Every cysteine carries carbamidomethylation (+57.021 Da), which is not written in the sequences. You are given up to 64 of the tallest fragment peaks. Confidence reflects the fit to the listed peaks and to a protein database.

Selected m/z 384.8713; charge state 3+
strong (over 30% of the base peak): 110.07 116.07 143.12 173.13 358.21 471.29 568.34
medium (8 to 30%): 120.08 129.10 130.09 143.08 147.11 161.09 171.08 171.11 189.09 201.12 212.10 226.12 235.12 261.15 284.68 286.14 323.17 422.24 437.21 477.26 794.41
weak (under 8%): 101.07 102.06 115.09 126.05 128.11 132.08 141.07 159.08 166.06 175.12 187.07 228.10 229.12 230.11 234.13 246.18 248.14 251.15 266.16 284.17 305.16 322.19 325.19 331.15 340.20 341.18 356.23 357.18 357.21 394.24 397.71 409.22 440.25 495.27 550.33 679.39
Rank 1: STGIDAIHPNK
Assignment confidence: 0.99
Formula: C49H81N15O17 | Calculated mass: 1151.5935 Da | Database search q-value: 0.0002 | Protein match: Complement factor H (Cfh, Q91YB6) | Taxon: Rattus norvegicus | Measured neutral mass: 1151.592 Da | Order not shown by the fragments: S1-T2, G3-I4, A6-I7
Peak identities: 110.07 immonium H, 129.10 y1-H2O+, 130.09 y1-NH3+, 147.11 y1+, 161.09 a2+, 171.08 b2-H2O+, 189.09 b2+, 228.10 b3-H2O+, 248.14 y4++, 261.15 y2+, 286.14 internal-GID, 322.19 internal-AIH, 340.20 y6++, 341.18 b4-H2O+, 357.18 internal-GIDA, 358.21 y3+, 397.71 y7++, 437.21 internal-DAIH, 477.26 y4-H2O+, 495.27 y4+, 679.39 y6+, 794.41 y7+

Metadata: Taxon: Rattus norvegicus. Protease for the digest: trypsin.